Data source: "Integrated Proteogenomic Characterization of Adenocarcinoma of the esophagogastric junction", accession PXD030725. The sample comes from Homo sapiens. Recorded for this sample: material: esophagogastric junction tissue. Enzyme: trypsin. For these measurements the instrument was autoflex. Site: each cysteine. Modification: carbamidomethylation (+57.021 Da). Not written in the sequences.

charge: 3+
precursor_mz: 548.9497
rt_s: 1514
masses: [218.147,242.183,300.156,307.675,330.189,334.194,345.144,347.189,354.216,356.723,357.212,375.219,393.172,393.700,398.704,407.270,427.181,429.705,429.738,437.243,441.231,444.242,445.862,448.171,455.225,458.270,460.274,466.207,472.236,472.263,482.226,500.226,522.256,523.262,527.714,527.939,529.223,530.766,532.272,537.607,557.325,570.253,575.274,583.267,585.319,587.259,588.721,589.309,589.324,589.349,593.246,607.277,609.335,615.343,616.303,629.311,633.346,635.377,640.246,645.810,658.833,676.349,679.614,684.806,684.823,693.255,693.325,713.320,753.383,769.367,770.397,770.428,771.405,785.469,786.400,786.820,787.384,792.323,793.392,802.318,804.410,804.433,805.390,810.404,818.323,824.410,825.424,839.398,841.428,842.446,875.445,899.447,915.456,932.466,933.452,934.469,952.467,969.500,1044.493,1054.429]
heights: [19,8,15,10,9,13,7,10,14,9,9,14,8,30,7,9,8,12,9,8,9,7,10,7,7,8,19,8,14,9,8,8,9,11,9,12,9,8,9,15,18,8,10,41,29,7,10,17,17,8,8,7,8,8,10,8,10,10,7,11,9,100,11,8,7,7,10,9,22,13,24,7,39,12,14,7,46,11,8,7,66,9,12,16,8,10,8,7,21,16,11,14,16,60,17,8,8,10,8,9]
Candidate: LKDDLQGAQSEIEAK 0.99
Chemical formula: C69H117N19O27
Monoisotopic mass: 1643.8366 Da
Backbone bonds with an ion: 12 of 14
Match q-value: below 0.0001
Protein: Sarcolemmal membrane-associated protein (SLMAP, Q14BN4)
Organism: Homo sapiens
Neutral mass: 1643.827 Da
Residues the ladder does not order: L1-K2, A14-K15
Interpreted peaks: 218.15 (y2+), 242.18 (b2+), 347.19 (y3+), 357.21 (b3+), 393.70 (y7-H2O++), 444.24 (a4+), 460.27 (y4+), 472.24 (b4+), 522.26 (y10-NH3++), 530.77 (y10++), 557.33 (a5+), 585.32 (b5+), 589.32 (y5+), 676.35 (y6+), 693.33 (y13-H2O++), 753.38 (b7-NH3+), 770.40 (b7+), 786.40 (y7-H2O+), 787.38 (y7-NH3+), 804.41 (y7+), 824.41 (b8-NH3+), 841.43 (b8+), 875.45 (y8+), 915.46 (y9-NH3+), 932.47 (y9+), 952.47 (b9-NH3+), 969.50 (b9+)